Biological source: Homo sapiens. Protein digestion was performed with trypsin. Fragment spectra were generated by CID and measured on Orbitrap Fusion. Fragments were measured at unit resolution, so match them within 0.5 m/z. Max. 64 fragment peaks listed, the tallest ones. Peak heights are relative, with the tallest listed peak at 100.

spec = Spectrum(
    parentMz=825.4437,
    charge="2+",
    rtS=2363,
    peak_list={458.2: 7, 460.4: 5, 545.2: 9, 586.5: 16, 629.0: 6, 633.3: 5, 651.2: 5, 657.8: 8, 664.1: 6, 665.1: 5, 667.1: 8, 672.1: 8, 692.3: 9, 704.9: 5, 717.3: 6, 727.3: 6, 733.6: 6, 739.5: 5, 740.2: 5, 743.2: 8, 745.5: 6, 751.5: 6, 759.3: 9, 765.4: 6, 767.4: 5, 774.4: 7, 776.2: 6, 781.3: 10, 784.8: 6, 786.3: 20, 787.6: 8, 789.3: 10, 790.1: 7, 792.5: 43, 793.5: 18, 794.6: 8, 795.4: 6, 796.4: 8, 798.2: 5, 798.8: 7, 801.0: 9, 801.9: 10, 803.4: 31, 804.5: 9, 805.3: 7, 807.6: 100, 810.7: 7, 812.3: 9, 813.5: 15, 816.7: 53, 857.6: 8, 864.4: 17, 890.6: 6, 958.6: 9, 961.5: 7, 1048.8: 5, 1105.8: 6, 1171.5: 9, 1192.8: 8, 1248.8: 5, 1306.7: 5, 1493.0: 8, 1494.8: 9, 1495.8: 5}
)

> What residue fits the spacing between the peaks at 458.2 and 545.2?
The residue mass of serine (S) is 87.0, which matches the gap of 87.0.

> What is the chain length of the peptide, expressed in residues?
13 residues in total.

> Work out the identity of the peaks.
- b(2), 458.2
- b(3), 545.2
- b(4), 692.3
- a(5), 765.4
- y(7), 786.3
- p-H2O++, 816.7
- y(8), 857.6
- b(6), 864.4
- y(9), 958.6
- b(7), 961.5
- y(11), 1192.8
- b(10), 1248.8
- y(12), 1306.7

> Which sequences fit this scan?
(tmt)-NNSFTAPSTVGK(ac)R
ID confidence: 0.99